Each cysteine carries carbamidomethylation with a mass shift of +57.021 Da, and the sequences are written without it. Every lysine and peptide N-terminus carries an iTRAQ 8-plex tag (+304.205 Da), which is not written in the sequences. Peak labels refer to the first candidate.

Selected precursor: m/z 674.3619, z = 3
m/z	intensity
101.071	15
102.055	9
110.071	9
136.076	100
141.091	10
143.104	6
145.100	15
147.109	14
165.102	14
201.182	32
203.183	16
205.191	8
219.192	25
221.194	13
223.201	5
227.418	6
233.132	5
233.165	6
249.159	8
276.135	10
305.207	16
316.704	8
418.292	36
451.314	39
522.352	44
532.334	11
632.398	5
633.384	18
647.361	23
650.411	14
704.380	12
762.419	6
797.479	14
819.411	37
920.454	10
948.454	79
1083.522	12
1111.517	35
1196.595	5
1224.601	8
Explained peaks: 451.314 -> y1, 522.352 -> y2, 650.411 -> y3, 797.479 -> y4, 418.292 -> b1, 532.334 -> b2, 647.361 -> b3, 704.380 -> b4, 819.411 -> b5, 948.454 -> b6, 1111.517 -> b7, 1224.601 -> b8, 632.398 -> y3-H2O, 633.384 -> y3-NH3, 920.454 -> a6, 1083.522 -> a7, 276.135 -> internal FQ, 101.071 -> Imm-Q, 102.055 -> Imm-E, 136.076 -> Imm-Y
Ranking:
#1 LNDGN(+0.98)EYLFQAK (99%)
Modified residues: deamidation on N5 | Chemical formula: C77[13C]14H141N21[15N]2O28 | Matched intensity: 70% | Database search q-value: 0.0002 | From protein: Spectrin beta chain (SPTBN1, A0A8C2XT25) | Residues: 2295-2306 | Protein's organism: Capra hircus | Neutral mass: 2020.064 Da | Residues whose order the peaks leave open: none

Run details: The material is from Capra hircus. Conditions of this sample: strain: Anhui white goat; material: ovary; itraq mix: prepubertal and pubertal ovaries. The sample was digested using trypsin. For these measurements the instrument was Q Exactive HF.